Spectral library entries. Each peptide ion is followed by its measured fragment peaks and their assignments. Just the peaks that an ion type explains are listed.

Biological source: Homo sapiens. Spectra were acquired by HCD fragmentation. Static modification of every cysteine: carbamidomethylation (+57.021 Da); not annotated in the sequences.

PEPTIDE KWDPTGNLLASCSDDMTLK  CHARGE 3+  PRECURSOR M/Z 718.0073
[129.102, 32] y1-H2O
[130.087, 18] y1-NH3
[133.043, 14] imm(C(cam))
[147.113, 31] y1
[159.092, 24] imm(W)
[219.080, 14] internal DM-CO
[247.075, 41] internal DM
[260.198, 16] y2
[343.235, 23] y3-H2O
[361.246, 21] y3
[391.186, 13] b7-H2O²⁺
[400.192, 15] b7²⁺
[430.208, 24] b3
[448.221, 11] b8-NH3²⁺
[456.734, 22] b8²⁺
[483.259, 20] internal PTGNL
[485.201, 23] y8²⁺
[492.284, 28] y4
[607.316, 20] y5
[685.336, 23] b6
[722.346, 13] y6
[781.368, 18] b7-H2O
[782.345, 27] b7-NH3
[799.373, 94] b7
[809.372, 62] y7
[895.438, 19] b8-NH3
[912.458, 100] b8
[969.399, 37] y8
[1025.555, 23] b9
[1056.432, 61] y9
[1109.475, 13] y10-H2O
[1127.470, 65] y10
Probability: 0.99

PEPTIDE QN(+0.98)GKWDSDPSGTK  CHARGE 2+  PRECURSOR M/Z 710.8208
[129.102, 28] y1-H2O
[130.086, 4] y1-NH3
[147.113, 8] y1
[159.091, 3] imm(W)
[186.123, 7] internal GK
[226.082, 1] b2-H2O
[230.150, 3] y2-H2O
[248.161, 6] y2
[305.182, 9] y3
[343.161, 5] internal PSGT
[374.204, 1] y4-H2O
[392.216, 6] y4
[411.199, 4] b4-H2O
[412.182, 9] b4-NH3
[471.256, 10] y5-H2O
[487.232, 1] internal N(+0.98)GKW
[489.267, 100] y5
[560.763, 3] y10²⁺
[589.279, 16] y11²⁺
[598.261, 10] b5-NH3
[604.296, 3] y6
[646.789, 7] y12²⁺
[691.327, 12] y7
[701.814, 40] precursor-H2O²⁺
[702.309, 85] precursor-NH3²⁺
[713.291, 11] b6-NH3
[788.341, 1] y8-H2O
[806.352, 19] y8
[914.364, 20] b8-H2O
[915.351, 29] b8-NH3
[932.370, 4] b8
[974.422, 3] y9-H2O
[992.433, 29] y9
[1120.524, 1] y10
[1156.461, 1] b11-NH3
[1177.559, 3] y11
[1274.557, 2] y12-H2O
Probability: 0.99

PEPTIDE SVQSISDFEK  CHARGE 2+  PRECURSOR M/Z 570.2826
[120.081, 6] imm(F)
[129.102, 9] y1-H2O
[130.086, 4] y1-NH3
[147.113, 8] y1
[159.113, 100] a2
[187.108, 32] b2
[315.167, 5] b3
[423.223, 25] y3
[468.226, 30] y8-H2O²⁺
[538.251, 8] y4
[625.283, 36] y5
[738.365, 8] y6
[825.398, 55] y7
[935.454, 7] y8-H2O
[936.441, 28] y8-NH3
[953.450, 9] y8
Probability: 0.99

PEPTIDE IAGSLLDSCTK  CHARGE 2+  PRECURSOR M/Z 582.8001
[129.102, 11] y1-H2O
[147.113, 10] y1
[157.134, 100] a2
[173.129, 6] internal SL-CO
[185.129, 65] b2
[198.088, 6] internal AGS-H2O
[201.124, 7] internal SL
[216.098, 17] internal AGS
[229.118, 10] internal LD
[230.150, 6] y2-H2O
[231.134, 12] y2-NH3
[240.135, 23] internal GSL-H2O
[242.150, 24] b3
[248.161, 24] y2
[258.145, 10] internal GSL
[301.188, 14] a4
[311.172, 30] b4-H2O
[329.182, 16] b4
[371.231, 6] internal GSLL
[408.191, 38] y3
[414.270, 9] a5
[424.257, 6] b5-H2O
[442.268, 7] b5
[477.213, 5] y4-H2O
[495.223, 80] y4
[592.242, 9] y5-H2O
[610.250, 73] y5
[705.326, 8] y6-H2O
[723.334, 69] y6
[836.419, 29] y7
[923.452, 17] y8
[962.460, 10] y9-H2O
[980.472, 80] y9
[1033.508, 7] y10-H2O
[1051.510, 57] y10
Probability: 0.99

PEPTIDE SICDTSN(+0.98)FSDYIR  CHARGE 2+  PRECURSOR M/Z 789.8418
[120.081, 21] imm(F)
[133.043, 44] imm(C(cam))
[136.076, 31] imm(Y)
[173.129, 100] a2
[175.119, 28] y1
[183.113, 6] b2-H2O
[201.124, 34] b2
[217.082, 6] internal DT
[246.127, 5] internal IC-CO
[248.070, 6] internal CD-CO
[274.122, 4] internal IC
[276.065, 39] internal CD
[288.203, 10] y2
[359.101, 8] internal CDT-H2O
[361.153, 9] b3
[377.112, 21] internal CDT
[451.267, 18] y3
[566.290, 6] y4
[653.328, 23] y5
[680.776, 12] y11-H2O²⁺
[689.782, 10] y11²⁺
[800.394, 30] y6
[915.420, 24] y7
[1002.453, 45] y8
[1103.501, 34] y9
[1200.508, 4] y10-H2O
[1218.528, 37] y10
[1361.521, 6] y11-NH3
[1378.560, 38] y11
Probability: 0.99